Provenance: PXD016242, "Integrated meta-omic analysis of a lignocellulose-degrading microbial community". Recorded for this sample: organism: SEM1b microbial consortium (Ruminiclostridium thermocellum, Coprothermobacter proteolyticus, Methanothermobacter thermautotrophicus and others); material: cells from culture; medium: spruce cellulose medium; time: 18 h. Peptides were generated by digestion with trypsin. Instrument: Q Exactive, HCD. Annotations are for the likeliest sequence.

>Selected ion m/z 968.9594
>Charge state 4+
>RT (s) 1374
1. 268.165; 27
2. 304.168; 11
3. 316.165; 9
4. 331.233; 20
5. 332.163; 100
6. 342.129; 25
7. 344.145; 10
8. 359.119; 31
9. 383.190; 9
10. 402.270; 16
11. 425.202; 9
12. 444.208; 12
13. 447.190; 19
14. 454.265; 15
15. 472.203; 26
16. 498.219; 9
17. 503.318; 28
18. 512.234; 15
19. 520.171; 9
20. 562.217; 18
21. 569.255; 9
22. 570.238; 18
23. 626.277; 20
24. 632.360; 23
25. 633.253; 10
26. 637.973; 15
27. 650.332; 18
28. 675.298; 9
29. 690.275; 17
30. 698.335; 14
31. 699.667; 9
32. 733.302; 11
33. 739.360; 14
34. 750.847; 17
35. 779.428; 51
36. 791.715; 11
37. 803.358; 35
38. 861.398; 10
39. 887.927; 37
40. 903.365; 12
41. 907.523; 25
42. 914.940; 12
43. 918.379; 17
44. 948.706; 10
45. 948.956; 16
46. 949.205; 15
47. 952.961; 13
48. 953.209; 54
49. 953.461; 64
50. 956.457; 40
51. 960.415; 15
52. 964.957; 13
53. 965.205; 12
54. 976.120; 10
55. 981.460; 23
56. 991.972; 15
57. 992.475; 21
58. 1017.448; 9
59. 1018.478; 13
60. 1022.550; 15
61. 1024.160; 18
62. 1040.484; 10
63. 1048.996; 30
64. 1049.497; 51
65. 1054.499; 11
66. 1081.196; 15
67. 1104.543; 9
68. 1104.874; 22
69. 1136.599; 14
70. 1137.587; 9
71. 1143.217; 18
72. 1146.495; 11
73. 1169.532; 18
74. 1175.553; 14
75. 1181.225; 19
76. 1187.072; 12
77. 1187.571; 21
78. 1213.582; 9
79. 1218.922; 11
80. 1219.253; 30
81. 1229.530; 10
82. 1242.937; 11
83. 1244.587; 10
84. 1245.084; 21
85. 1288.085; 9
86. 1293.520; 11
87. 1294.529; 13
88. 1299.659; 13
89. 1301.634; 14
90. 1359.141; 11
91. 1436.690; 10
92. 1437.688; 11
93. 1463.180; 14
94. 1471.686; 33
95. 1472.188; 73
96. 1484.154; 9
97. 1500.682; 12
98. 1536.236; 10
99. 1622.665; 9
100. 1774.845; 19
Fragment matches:
* 331.233 = y3
* 402.270 = y4
* 503.318 = y5
* 632.360 = y6
* 779.428 = y7
* 907.523 = y8
* 454.265 = y8²⁺
* 1022.550 = y9
* 1136.599 = y10
* 1299.659 = y11
* 650.332 = y11²⁺
* 1774.845 = y16
* 887.927 = y16²⁺
* 956.457 = y17²⁺
* 637.973 = y17³⁺
* 991.972 = y18²⁺
* 1048.996 = y19²⁺
* 699.667 = y19³⁺
* 1187.072 = y21²⁺
* 791.715 = y21³⁺
* 1244.587 = y22²⁺
* 1471.686 = y26²⁺
* 1024.160 = y27³⁺
* 1104.543 = y30³⁺
* 1181.225 = y32³⁺
* 1218.922 = y33³⁺
* 332.163 = b3
* 447.190 = b4
* 562.217 = b5
* 633.253 = b6
* 690.275 = b7
* 803.358 = b8
* 1500.682 = b14
* 750.847 = b14²⁺
* 981.460 = b18²⁺
* 1040.484 = y19-NH3²⁺
* 1463.180 = y26-NH3²⁺
* 268.165 = b3-CH4SO
* 383.190 = b4-CH4SO
* 498.219 = b5-CH4SO
* 569.255 = b6-CH4SO
* 626.277 = b7-CH4SO
* 739.360 = b8-CH4SO
* 1436.690 = b14-CH4SO
* 304.168 = a3
* 952.961 = precursor-CH4SO⁴⁺
* 342.129 = int(PED)
* 344.145 = int(IDD)
* 359.119 = int(DDAG)
* 570.238 = int(PEDID)
* 733.302 = int(PEDIDY)
* 953.209 = precursor-CH4SO⁴⁺ M+1
* 953.461 = precursor-CH4SO⁴⁺ M+2
* 992.475 = y18²⁺ M+1
* 1049.497 = y19²⁺ M+1
* 1104.874 = y30³⁺ M+1
* 1187.571 = y21²⁺ M+1
* 1219.253 = y33³⁺ M+1
* 1245.084 = y22²⁺ M+1
* 1437.688 = b14-CH4SO M+1
* 1472.188 = y26²⁺ M+1
Sequences that fit:
- M(+15.99)AIDDAGIKPEDIDYINAHGTSTEYNDKFETAAIK - 99%
PTMs: oxidation on M1 | Mass error: -0.3 ppm | Cleavages seen: 23 of 34 | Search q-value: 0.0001 | Taxon: Acetivibrio thermocellus | Neutral mass: 3871.808 Da